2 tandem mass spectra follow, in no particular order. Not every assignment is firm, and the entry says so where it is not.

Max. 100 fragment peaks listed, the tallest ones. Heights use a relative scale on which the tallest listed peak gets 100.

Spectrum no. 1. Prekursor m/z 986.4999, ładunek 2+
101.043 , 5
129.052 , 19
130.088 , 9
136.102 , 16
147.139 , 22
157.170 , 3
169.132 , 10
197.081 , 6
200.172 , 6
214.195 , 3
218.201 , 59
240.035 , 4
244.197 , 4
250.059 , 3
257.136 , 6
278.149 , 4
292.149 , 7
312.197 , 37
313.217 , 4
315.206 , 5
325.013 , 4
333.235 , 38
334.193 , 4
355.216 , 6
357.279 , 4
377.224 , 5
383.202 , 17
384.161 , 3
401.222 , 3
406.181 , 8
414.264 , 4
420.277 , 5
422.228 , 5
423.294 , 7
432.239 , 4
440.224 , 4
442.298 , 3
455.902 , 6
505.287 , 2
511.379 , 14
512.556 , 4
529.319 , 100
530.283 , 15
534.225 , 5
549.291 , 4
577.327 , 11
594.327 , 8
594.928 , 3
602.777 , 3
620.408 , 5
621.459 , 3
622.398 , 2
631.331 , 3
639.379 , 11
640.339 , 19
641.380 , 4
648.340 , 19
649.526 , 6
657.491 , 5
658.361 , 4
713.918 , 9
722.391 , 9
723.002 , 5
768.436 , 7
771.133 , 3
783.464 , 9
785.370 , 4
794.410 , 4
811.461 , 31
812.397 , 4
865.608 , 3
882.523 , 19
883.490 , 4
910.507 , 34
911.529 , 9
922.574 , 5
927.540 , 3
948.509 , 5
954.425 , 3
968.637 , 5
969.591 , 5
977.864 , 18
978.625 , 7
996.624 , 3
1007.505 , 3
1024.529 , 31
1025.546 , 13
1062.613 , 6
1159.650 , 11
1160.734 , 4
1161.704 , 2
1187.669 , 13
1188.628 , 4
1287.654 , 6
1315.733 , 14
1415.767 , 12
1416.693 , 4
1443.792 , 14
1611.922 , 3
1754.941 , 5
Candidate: RSLGYAYVNYQQPVDAK (uncertain, 60%); else anything else (uncertain, 40%)
Identified fragments:
y4 432.239
b6 648.340
b9 1024.529
y1-17 130.088
y6-17 640.339
b6-17 631.331
b9-17 1007.505

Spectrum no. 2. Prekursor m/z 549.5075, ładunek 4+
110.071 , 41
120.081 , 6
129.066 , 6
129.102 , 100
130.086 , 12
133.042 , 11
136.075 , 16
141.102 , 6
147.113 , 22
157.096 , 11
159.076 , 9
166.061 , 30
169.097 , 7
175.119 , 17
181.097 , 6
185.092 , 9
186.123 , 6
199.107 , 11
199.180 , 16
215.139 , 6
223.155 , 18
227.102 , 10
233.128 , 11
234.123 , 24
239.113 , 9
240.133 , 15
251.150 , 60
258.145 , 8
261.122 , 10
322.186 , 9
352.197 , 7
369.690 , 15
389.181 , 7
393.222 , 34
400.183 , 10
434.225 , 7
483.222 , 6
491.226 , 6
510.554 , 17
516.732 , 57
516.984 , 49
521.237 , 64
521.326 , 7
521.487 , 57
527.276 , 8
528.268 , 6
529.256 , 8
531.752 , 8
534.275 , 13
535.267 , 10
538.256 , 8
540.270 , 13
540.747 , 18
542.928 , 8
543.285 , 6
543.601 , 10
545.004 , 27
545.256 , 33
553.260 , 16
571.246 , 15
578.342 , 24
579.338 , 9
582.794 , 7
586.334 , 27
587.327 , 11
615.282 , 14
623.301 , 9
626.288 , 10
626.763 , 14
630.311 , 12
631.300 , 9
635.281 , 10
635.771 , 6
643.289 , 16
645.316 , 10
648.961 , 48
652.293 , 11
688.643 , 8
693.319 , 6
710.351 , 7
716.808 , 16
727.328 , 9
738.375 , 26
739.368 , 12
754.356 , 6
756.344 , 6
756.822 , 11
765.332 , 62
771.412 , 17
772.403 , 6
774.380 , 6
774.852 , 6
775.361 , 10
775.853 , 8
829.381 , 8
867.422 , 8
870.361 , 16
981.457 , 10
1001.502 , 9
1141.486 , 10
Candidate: IHTGEKPYQC(+57.02)NEC(+57.02)GKAFR (secure, 99%)
Mods: carbamidomethylation on C10 and carbamidomethylation on C13
Monoisotopic mass: 2194.0048 Da
Error: -1.8 ppm
Identified fragments:
y1 175.119
y2 322.186
y3 393.222
y4 521.326
y5 578.342
y6 738.375
y6^2 369.690
y7 867.422
y8 981.457
y8^2 491.226
y9 1141.486
y9^2 571.246
y10^2 635.281
y11^2 716.808
y12^2 765.332
y12^3 510.554
y13^2 829.381
y13^3 553.260
y15^3 615.282
y16^3 648.961
y17^4 521.237
b2 251.150
b3 352.197
b5 538.256
y10-17^2 626.763
y12-17^2 756.822
a2 223.155
precursor-18^4 545.004
precursor-17^4 545.256
int. PYQ 389.181
imm(H) 110.071
imm(F) 120.081
imm(C(cam)) 133.042
imm(Y) 136.075
y17^4 isotope 521.487

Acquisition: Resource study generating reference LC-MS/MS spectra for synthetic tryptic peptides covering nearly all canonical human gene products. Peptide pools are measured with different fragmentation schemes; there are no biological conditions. Fragmentation method: HCD. No biological sample was used; the peptides were synthesised.